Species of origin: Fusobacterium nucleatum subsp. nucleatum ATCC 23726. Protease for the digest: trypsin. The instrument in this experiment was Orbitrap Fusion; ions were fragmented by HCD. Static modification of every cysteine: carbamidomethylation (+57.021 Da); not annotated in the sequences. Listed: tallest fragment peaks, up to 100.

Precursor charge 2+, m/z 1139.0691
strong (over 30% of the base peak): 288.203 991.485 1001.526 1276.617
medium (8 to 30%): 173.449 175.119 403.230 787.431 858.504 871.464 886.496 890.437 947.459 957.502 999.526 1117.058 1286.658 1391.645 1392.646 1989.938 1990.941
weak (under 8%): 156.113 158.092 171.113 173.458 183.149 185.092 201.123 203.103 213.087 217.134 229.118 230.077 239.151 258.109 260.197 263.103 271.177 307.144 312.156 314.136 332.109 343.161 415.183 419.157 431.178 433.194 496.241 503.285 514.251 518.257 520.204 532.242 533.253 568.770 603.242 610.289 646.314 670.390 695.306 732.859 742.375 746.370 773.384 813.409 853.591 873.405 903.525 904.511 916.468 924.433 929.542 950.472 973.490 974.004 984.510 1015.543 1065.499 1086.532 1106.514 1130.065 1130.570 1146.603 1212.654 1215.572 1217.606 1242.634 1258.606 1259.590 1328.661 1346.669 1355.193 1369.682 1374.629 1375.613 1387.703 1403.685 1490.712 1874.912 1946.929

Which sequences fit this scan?
TTETVVRVN[Deamidated]GLDTPFGADDIR
How sure: 0.99

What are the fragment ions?
288.203: y2, 1001.526: b9, 1276.617: y12, 991.485: y9, 1286.658: b12, 175.119: y1, 403.230: y3, 787.431: b7, 1990.941: b19 isotope, 1989.938: b19, 1392.646: y13 isotope, 858.504: a8, 1391.645: y13, 890.437: y8, 886.496: b8, 514.251: b5-H2O, 1130.570: prec-H2O^2 isotope, 415.183: b4-H2O, 1874.912: b18, 271.177: y2-NH3, 201.123: int. TV, 603.242: int. PFGADD, 433.194: b4, 158.092: y1-NH3, 518.257: y4, 1490.712: y14, 314.136: b3-H2O, 1130.065: prec-H2O^2, 229.118: int. LD, 1258.606: y12-H2O, 1387.703: b13, 646.314: y6, 203.103: b2, 1374.629: y13-NH3, 873.405: y8-NH3, 185.092: b2-H2O, 1106.514: y10, 171.113: int. GL, 1259.590: y12-NH3

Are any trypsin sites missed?
1 in total, after R7.

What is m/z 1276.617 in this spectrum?
At m/z 1276.617 the ion is y12, which denotes the last 12 residues (GLDTPFGADDIR), charge 1+.

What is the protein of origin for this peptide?
Citrate lyase subunit beta (citE, D5RB16), residues 64 to 84.

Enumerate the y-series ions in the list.
y1, y2, y3, y4, y6, y8, y9, y10, y12, y13 and y14.